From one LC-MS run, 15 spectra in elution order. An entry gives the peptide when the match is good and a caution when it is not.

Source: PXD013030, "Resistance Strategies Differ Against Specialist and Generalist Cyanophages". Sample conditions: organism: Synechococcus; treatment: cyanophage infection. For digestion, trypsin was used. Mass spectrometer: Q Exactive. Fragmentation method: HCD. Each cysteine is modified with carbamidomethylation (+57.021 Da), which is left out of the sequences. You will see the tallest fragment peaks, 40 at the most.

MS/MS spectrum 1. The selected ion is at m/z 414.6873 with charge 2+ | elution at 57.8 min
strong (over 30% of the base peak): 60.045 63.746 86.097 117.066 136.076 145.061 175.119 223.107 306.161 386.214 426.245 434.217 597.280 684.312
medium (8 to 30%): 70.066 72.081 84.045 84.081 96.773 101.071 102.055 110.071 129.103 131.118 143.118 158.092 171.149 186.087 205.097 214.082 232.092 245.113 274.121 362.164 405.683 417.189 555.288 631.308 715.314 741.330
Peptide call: SGSYQMR
Match probability: 99%
Intensity explained: 55%; Backbone bonds with an ion: 6 of 6
Peak labels: a1 (60.045) | imm Q-NH3 (84.045) | imm Q (101.071) | a2 (117.066) | imm Y (136.076) | b2 (145.061) | y1-NH3 (158.092) | y1 (175.119) | b3-H2O (214.082) | b3 (232.092) | y2 (306.161) | y6-H2O²⁺ (362.164) | precursor-H2O²⁺ (405.683) | y3-NH3 (417.189) | y3 (434.217) | y4 (597.280) | y5 (684.312) | y6 (741.330)

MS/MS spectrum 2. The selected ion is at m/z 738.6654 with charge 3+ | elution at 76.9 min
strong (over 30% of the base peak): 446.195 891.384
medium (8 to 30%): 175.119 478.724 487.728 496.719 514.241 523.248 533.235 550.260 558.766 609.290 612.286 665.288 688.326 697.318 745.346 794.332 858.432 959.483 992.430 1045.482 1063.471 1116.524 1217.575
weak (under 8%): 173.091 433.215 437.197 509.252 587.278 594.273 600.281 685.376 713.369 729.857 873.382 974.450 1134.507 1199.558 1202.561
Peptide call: KGHYLNCTAATPE(+14.02)E(+14.02)M(+15.99)YER
Match probability: 15%
Not ruled out: KGHYLNCTAATPEE(+14.02)M(+15.99)YE(+14.02)R (prob. 10%); KGHYLNCTAATPE(+14.02)EM(+15.99)YE(+14.02)R (prob. 10%)
The peaks do not settle the modification site.
Peak labels (first sequence): y1 (175.119) | b7²⁺ (437.197) | b8-H2O²⁺ (478.724) | b8²⁺ (487.728) | b9-H2O²⁺ (514.241) | b9²⁺ (523.248) | b10-NH3²⁺ (550.260) | b10²⁺ (558.766) | b11-H2O²⁺ (600.281) | b11²⁺ (609.290) | a6 (685.376) | b6 (713.369) | b8 (974.450) | b9 (1045.482) | b10 (1116.524) | b11-H2O (1199.558) | b11 (1217.575)

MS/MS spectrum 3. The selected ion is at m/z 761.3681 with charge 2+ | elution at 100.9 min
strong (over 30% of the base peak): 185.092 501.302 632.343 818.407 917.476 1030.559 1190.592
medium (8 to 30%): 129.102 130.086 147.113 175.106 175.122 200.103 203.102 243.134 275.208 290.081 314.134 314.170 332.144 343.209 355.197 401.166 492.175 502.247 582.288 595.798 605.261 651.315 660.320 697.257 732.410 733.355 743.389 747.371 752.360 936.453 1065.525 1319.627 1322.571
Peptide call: TTECIVADMPEKK
Match probability: 99%
Intensity explained: 76%; Backbone bonds with an ion: 10 of 12
Peak labels: y1-H2O (129.102) | y1-NH3 (130.086) | y1 (147.113) | a2 (175.106) | b2-H2O (185.092) | b2 (203.102) | y2 (275.208) | internal-EC (290.081) | b3-H2O (314.134) | b3 (332.144) | internal-PEK (355.197) | b4 (492.175) | y4 (501.302) | y10²⁺ (595.798) | b5 (605.261) | y5 (632.343) | y11-H2O²⁺ (651.315) | y11²⁺ (660.320) | y6 (747.371) | precursor-H2O²⁺ (752.360) | y7 (818.407) | y8 (917.476) | y9 (1030.559) | y10 (1190.592) | y11 (1319.627)

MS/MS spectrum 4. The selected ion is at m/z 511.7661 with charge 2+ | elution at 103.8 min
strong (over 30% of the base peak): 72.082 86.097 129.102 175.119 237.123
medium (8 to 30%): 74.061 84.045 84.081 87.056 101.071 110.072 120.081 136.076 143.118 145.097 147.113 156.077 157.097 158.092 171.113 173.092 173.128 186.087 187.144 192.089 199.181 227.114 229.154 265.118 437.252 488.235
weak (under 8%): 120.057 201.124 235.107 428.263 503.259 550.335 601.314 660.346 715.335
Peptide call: TANADLPLAH
Match probability: 80%
Peak labels: a1 (74.061) | imm L/I (86.097) | imm N (87.056) | imm H (110.072) | a2 (145.097) | y1 (156.077) | b2 (173.092) | y2 (227.114) | y4 (437.252) | precursor-NH3²⁺ (503.259) | y5 (550.335)

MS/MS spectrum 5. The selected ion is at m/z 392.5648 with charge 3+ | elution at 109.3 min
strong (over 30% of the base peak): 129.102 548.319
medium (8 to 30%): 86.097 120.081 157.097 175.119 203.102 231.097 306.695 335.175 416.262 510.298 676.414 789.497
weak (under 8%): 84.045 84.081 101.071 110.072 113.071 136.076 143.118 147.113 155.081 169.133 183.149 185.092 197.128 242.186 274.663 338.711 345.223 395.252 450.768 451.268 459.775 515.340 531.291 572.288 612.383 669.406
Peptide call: not identified

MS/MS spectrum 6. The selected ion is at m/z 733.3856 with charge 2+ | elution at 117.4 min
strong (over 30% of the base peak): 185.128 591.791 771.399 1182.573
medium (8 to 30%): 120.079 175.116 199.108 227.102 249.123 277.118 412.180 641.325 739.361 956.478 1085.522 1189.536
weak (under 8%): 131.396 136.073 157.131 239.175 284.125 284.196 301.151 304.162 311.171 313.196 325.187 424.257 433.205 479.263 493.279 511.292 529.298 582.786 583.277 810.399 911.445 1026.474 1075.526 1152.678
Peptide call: no reliable match

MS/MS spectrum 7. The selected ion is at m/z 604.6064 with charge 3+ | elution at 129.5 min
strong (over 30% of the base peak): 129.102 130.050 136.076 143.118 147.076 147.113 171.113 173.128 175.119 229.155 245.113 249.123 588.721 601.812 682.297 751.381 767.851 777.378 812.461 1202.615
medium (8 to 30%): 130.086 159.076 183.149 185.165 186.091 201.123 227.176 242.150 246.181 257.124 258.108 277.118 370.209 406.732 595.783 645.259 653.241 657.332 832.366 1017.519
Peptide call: FEGCYHGHADMFLVK picked at isotope +1
Match probability: 90%
Intensity explained: 34%; Backbone bonds with an ion: 6 of 14
Peak labels: y1-H2O (129.102) | y1-NH3 (130.086) | imm Y (136.076) | y1 (147.113) | y2-NH3 (229.155) | y2 (246.181) | a2 (249.123) | b2 (277.118) | b11²⁺ (653.241) | y13²⁺ (767.851) | y14²⁺ (832.366) | y9 (1017.519)

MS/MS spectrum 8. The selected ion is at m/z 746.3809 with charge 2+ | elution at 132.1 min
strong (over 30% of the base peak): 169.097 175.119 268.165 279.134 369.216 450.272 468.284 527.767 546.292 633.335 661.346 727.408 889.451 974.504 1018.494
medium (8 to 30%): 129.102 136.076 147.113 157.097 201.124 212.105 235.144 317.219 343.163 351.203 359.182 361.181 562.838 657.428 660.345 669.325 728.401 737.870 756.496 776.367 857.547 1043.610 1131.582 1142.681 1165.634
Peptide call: TGTTIELDGQVW(+15.99)R
Match probability: 70%
Peak labels: y1 (175.119) | b4-H2O (343.163) | y2-H2O (359.182) | y5 (661.346) | y6 (776.367) | y7 (889.451) | y8 (1018.494) | y9 (1131.582)

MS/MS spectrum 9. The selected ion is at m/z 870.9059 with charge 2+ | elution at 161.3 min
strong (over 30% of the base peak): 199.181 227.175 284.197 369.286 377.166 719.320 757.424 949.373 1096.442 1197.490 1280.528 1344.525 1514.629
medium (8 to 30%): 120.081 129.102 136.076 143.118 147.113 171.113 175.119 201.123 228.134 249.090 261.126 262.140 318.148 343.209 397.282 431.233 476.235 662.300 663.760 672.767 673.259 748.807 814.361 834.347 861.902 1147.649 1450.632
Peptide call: no peptide assigned

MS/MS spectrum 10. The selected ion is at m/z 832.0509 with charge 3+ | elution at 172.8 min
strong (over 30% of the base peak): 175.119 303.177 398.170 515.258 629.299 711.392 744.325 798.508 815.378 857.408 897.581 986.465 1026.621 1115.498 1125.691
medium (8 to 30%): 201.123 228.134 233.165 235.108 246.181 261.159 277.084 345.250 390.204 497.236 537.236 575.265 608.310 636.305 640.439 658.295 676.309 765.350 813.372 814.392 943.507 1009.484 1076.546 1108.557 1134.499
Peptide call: AYYVLNPND(+14.02)ESVEEIDNPDQR
Match probability: 55%
Not ruled out: AYYVLNPNDE(+14.02)SVEEIDNPDQR (prob. 30%)
The peaks do not settle the modification site.
Peak labels (first sequence): y1 (175.119) | b2 (235.108) | y2 (303.177) | b3 (398.170) | b4 (497.236) | y4 (515.258) | y5 (629.299) | y6 (744.325) | y7 (857.408) | y8 (986.465) | y9 (1115.498)

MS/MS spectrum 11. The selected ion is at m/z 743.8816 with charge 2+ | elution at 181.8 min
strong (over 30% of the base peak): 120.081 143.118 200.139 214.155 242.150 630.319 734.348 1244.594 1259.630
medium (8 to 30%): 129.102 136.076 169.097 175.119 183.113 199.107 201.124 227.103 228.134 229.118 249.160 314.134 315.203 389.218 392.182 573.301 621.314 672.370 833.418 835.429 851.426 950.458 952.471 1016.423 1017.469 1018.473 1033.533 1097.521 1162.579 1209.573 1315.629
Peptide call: NLPESLVMEEVAR
Match probability: 99%
Intensity explained: 30%; Backbone bonds with an ion: 6 of 12
Peak labels: y1 (175.119) | a2 (200.139) | b2 (228.134) | internal-PES (314.134) | y11-H2O²⁺ (621.314) | y11²⁺ (630.319) | y6 (734.348) | y7 (833.418) | y9 (1033.533) | y10 (1162.579) | y11 (1259.630)

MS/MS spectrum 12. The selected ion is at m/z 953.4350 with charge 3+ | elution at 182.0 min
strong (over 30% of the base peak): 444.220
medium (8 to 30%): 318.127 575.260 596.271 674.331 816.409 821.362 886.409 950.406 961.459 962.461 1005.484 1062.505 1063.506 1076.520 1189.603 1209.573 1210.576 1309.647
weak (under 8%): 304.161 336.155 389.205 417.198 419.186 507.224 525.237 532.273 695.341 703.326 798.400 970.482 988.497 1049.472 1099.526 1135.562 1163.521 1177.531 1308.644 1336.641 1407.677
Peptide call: unidentified

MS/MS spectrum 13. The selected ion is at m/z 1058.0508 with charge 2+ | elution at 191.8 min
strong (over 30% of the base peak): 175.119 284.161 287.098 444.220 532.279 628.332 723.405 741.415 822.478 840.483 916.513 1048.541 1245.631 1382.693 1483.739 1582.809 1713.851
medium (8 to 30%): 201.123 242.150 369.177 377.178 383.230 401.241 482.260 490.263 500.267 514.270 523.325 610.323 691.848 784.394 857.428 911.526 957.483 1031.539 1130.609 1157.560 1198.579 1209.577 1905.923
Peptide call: VTALM(+15.99)VTHDVDEALLLSDR picked at isotope +1
Match probability: 99%
Intensity explained: 45%; Backbone bonds with an ion: 11 of 18
Peak labels: y1 (175.119) | b2 (201.123) | y3 (377.178) | y4 (490.263) | b5-H2O (514.270) | b5 (532.279) | y12²⁺ (691.848) | y8 (916.513) | y17²⁺ (957.483) | y9 (1031.539) | precursor-H2O²⁺ (1048.541) | y10 (1130.609) | b11 (1198.579) | y11 (1245.631) | y12 (1382.693) | y13 (1483.739) | y14 (1582.809)

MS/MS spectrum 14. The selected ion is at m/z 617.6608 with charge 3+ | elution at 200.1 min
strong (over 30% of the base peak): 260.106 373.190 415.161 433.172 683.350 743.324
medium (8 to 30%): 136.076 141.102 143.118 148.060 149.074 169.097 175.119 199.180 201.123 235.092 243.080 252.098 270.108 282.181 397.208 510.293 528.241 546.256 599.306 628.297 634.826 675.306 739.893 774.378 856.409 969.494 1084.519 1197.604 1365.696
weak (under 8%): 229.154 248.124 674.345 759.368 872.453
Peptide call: unassigned

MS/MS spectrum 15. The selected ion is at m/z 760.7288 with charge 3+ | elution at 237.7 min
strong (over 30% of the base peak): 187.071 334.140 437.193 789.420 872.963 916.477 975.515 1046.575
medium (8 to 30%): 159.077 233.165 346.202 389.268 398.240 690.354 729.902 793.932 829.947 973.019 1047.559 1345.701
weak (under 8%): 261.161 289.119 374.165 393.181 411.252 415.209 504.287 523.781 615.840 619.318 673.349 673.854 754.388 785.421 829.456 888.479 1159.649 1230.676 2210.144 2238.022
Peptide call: GEYLSGSQLDALSATVAE(+14.02)GNKR
Match probability: 25%
Not ruled out: GEYLSGSQLDALSATVAEGNK(+14.02)R (prob. 10%)
The peaks do not settle the modification site.
Peak labels (first sequence): a2 (159.077) | b2 (187.071) | y10²⁺ (523.781) | y12²⁺ (615.840) | y13²⁺ (673.349) | y13²⁺+i (673.854) | y14²⁺ (729.902) | y15-NH3²⁺ (785.421) | y15²⁺ (793.932) | y8 (888.479) | y10 (1046.575) | y20²⁺ (1047.559) | y11 (1159.649) | y12 (1230.676) | y13 (1345.701)